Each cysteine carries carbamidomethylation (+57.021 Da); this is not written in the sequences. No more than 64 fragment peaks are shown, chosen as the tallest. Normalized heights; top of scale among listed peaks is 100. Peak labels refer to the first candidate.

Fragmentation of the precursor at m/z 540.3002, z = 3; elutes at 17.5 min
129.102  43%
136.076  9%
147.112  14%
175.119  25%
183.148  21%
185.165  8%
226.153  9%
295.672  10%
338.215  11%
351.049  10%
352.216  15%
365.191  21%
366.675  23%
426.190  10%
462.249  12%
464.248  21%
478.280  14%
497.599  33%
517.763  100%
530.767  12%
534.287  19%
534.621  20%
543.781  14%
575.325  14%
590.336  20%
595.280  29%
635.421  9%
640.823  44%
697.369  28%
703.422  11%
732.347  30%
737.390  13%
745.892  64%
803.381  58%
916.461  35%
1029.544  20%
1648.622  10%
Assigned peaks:
175.12 → y1
226.15 → b2
295.67 → b6++
352.22 → b7++
365.19 → internal IGGH
366.68 → y6++
464.25 → y4
497.60 → y14+++
534.29 → parent-H2O+++
534.62 → parent-NH3+++
575.33 → internal PIGGHI
590.34 → b6
595.28 → y5
640.82 → y12++
697.37 → y13++
703.42 → b7
732.35 → y6
737.39 → y14-NH3++
745.89 → y14++
803.38 → y7
916.46 → y8
1029.54 → y9
Peptide: KPIGGHIIAHMSTTR
Certainty: 0.99
PTMs: none
Calculated monoisotopic mass: 1617.8773 Da
Mass error: +0.9 ppm
Neutral mass: 1617.879 Da

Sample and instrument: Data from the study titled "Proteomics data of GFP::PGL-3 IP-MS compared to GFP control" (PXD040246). The biological material was derived from Caenorhabditis elegans. The sample: material: embryos; treatment: heat stress (26 °C); extract: GFP-Trap immunoprecipitation. Cleaved with trypsin. Mass spectrometer Orbitrap Exploris 480, fragmentation HCD.